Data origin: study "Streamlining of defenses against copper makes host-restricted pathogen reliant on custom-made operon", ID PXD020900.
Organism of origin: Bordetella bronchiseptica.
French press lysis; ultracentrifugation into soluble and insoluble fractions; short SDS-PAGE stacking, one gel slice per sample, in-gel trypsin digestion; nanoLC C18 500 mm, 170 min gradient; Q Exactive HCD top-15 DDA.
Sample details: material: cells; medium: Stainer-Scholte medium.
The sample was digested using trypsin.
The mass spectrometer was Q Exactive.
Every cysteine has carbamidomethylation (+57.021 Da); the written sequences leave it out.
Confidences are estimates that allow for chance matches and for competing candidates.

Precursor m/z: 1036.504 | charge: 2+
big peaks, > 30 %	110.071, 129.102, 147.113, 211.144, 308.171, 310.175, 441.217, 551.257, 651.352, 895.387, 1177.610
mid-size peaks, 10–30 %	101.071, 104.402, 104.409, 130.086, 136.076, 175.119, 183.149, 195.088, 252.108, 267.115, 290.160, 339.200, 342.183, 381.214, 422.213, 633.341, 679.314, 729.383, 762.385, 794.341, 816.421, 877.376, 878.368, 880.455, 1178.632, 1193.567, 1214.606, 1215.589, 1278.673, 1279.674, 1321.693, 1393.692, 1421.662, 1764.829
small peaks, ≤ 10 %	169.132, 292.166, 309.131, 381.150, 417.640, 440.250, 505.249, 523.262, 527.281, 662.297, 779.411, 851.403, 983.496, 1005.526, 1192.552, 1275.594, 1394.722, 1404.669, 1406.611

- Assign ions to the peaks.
  147.11 [y1 +K], 310.18 [y2 +Y], 441.22 [y3 +M], 651.35 [y5 +PL], 779.41 [y6 +Q], 880.46 [y7 +T], 1278.67 [y11], 1393.69 [y12 +D], 1764.83 [y15 +NEQ], 308.17 [b3 +LGH], 422.21 [b4 +N], 551.26 [b5 +E], 679.31 [b6 +Q], 794.34 [b7 +D], 895.39 [b8 +T], 1192.55 [b11 +PSL], 1421.66 [b13 +TQ], 129.10 [y1-H2O], 130.09 [y1-NH3], 292.17 [y2-H2O], 762.39 [y6-NH3], 290.16 [b3-H2O], 877.38 [b8-H2O], 878.37 [b8-NH3], 1275.59 [b12-H2O], 523.26 [a5], 183.15 [internal-PL-CO], 195.09 [internal-GH], 211.14 [internal-PL], 252.11 [internal-HN], 309.13 [internal-GHN], 339.20 [internal-QPL], 342.18 [internal-PLM], 381.15 [internal-HNE], 440.25 [internal-LTQP], 505.25 [internal-PLMY], 527.28 [internal-PSLTQ], 101.07 [imm. Q], 110.07 [imm. H], 136.08 [imm. Y], 1279.67 [y11 M+1]

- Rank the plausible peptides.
  LGHNEQDTPSLTQPLMYK, probability 99%

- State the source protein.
  oxoglutarate dehydrogenase (succinyl-transferring) (sucA, A0ABR4RIU2), residues 466 to 483.

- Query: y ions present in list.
  y1, y2, y3, y5, y6, y7, y11, y12 and y15.

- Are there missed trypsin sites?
  None were missed.

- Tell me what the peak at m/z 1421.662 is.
  Assignment for m/z 1421.662: b13, i.e. the first 13 residues (LGHNEQDTPSLTQ), charge 1+.